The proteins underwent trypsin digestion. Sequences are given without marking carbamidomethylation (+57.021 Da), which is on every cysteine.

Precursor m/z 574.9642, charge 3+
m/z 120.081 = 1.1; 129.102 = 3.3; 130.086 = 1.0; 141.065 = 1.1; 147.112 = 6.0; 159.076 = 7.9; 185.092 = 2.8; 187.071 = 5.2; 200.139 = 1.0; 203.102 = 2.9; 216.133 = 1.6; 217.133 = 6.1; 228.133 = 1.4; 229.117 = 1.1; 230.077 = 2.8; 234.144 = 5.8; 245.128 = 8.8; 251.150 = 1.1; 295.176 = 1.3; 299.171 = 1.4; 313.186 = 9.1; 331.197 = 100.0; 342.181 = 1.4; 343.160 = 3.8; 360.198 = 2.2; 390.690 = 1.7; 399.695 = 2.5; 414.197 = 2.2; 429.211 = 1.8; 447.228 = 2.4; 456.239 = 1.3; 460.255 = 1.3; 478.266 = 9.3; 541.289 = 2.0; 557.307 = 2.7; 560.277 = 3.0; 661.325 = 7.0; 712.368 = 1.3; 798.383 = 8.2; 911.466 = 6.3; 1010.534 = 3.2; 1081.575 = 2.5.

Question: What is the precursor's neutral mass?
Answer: 1721.871 Da, i.e. (m/z − 1.00728) × 3.

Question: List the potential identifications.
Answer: DALDNLAVLHTAEAGGR
Match probability: 0.99
Alternative assignments: nothing close

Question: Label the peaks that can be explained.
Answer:
159.08,a2
187.07,b2
299.17,int. NLA
343.16,int. LDN
360.20,y4
390.69,y8-H2O++
399.70,y8++
414.20,int. ALDN
447.23,y9-H2O++
456.24,y9++
541.29,y11++
560.28,y6
661.33,y7
712.37,y14++
798.38,y8
911.47,y9
1010.53,y10
1081.58,y11